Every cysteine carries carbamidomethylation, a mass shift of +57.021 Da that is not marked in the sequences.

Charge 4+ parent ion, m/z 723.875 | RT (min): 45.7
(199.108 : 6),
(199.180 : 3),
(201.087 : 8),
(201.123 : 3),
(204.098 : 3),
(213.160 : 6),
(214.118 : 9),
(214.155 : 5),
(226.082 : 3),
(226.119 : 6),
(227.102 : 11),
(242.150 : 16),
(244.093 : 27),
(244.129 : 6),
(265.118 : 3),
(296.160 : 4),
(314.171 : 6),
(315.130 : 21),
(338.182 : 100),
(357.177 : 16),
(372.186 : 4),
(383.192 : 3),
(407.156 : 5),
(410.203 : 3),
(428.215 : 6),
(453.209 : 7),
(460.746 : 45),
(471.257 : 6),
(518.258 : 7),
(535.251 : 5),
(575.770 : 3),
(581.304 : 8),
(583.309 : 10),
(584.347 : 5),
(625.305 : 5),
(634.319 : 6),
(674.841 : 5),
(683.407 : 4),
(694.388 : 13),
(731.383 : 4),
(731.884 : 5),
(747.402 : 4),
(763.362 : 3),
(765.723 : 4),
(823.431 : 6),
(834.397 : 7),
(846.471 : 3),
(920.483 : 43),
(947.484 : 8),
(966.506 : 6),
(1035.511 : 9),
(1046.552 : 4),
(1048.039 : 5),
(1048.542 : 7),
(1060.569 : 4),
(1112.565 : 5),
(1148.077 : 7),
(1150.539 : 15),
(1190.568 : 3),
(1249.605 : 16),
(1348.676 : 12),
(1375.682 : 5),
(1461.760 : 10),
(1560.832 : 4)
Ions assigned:
199.108 int. PE-CO
201.087 int. AE
213.160 int. VI
214.155 a3
227.102 int. PE
242.150 b3
244.093 int. DQ
244.129 int. DK
296.160 int. LAE-H2O
314.171 int. LAE
315.130 int. ADQ
338.182 y2
357.177 b4
372.186 int. GADK
407.156 int. YGAD
428.215 int. LADQ
453.209 y3
460.746 y7 2+
518.258 y8 2+
575.770 y9 2+
581.304 y4
583.309 int. PELKD
625.305 y10 2+
674.841 y11 2+
694.388 y5
731.383 y12 2+
731.884 y12 2+ M+1
765.723 y20 3+
823.431 y6
920.483 y7
966.506 y17 2+
1035.511 y8
1048.039 y18 2+
1048.542 y18 2+ M+1
1112.565 y19 2+
1148.077 y20 2+
1150.539 y9
1249.605 y10
1348.676 y11
1461.760 y12
1560.832 y13
Proposed sequence: GLADQLAEYGADKVIVVDDPELKDYR (prob. 99%)
Modifications: none
Theoretical neutral mass: 2891.4553 Da
Explained intensity: 83%
Protein: Caffeyl-CoA reductase-Etf complex subunit CarE (etfA, C7G573)
Position in protein: 53-78
Species: Roseburia intestinalis
Observed mass: 2891.471 Da
Order not fixed by the main ion series: G1-A3, Q5-L6, G10-K13, Y25-R26

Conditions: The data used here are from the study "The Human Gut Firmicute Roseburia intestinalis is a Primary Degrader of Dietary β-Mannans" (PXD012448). The sample was prepared from Roseburia intestinalis L1-82. Enzymatic digestion was performed using trypsin. Setup: Q Exactive, HCD.